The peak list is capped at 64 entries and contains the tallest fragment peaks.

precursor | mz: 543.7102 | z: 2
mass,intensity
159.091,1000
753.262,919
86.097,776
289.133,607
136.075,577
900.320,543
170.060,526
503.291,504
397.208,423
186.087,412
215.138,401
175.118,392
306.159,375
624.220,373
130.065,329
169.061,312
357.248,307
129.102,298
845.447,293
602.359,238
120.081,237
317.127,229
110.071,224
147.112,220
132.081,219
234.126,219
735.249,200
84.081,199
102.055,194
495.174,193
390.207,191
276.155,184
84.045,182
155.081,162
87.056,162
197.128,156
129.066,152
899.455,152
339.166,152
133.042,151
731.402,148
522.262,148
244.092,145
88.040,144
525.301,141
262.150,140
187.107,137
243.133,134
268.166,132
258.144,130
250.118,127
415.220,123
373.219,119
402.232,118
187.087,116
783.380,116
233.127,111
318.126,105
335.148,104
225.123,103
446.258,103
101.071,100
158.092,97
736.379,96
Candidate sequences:
#1 WFEEC[Carbamidomethyl]C[Carbamidomethyl]R, firm
PTMs: carbamidomethylation on C5 and carbamidomethylation on C6
Elemental formula: C46H63N13O14S2
Theoretical neutral mass: 1085.4059 Da
Mass error: -0.0 ppm
Explained intensity: 27%
Protein match: Protein DOP1A (DOP1A, Q5JWR5)
Precursor neutral mass: 1085.406 Da
Stretches of unproven order: W1-F2
Fragment ions: [(84.045, "E-H2O immonium"), (102.055, "E immonium"), (120.081, "F immonium"), (133.042, "C(cam) immonium"), (158.092, "y1-NH3"), (159.091, "W immonium"), (175.118, "y1"), (306.159, "a2"), (335.148, "y2"), (495.174, "y3"), (624.220, "y4"), (735.249, "y5-H2O"), (753.262, "y5")]

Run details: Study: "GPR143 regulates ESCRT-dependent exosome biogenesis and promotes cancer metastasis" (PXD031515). Sampled organism(s): Homo sapiens. The instrument used was Q Exactive.